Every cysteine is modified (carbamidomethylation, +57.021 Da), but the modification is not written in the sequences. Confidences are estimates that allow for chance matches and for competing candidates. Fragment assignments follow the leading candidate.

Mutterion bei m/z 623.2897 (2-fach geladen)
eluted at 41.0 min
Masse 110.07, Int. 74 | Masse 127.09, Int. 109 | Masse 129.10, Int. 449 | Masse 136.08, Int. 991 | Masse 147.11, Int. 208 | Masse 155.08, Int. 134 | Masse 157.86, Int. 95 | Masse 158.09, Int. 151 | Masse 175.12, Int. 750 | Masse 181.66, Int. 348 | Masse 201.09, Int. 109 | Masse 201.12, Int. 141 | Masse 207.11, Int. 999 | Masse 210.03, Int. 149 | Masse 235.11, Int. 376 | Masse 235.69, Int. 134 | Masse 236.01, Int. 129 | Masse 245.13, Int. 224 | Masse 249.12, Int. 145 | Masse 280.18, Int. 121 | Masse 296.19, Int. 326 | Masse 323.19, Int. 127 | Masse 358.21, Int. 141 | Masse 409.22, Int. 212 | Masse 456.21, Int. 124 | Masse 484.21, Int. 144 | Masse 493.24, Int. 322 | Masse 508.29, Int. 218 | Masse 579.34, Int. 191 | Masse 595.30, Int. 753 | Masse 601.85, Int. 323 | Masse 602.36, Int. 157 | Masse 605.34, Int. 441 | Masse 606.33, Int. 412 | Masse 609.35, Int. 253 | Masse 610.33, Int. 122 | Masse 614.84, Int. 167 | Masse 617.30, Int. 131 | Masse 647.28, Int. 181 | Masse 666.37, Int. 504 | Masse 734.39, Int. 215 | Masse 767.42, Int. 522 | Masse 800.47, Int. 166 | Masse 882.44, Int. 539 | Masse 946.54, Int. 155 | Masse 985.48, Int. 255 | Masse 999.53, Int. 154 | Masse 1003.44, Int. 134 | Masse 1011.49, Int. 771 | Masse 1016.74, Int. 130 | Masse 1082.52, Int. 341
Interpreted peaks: 175.12 -> y1 +R | 409.22 -> y3 +AY | 508.29 -> y4 +V | 609.35 -> y5 +T | 666.37 -> y6 +G | 767.42 -> y7 +T | 882.44 -> y8 +D | 1011.49 -> y9 +E | 1082.52 -> y10 +A | 235.11 -> b2 +YA | 158.09 -> y1-NH3 | 207.11 -> a2 | 201.09 -> internal AE | 201.12 -> internal TV | 136.08 -> Imm-Y
Likeliest peptide: YAEDTGTVAYR (99%)
PTMs: none | Chemical formula: C54H80N14O20 | Monoisotopic mass: 1244.5673 Da | Mass error: -2.0 ppm | Share of listed intensity explained: 48% | Cleavages seen: 9 of 10 | Organism: Mycobacterium tuberculosis | Observed mass: 1244.565 Da | Order not fixed by the main ion series: A9-Y10

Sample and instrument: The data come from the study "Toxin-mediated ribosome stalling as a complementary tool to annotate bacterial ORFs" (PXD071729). Origin (species): Mycobacterium tuberculosis H37Rv. Cleaved with trypsin. Instrument for these spectra: Orbitrap Eclipse.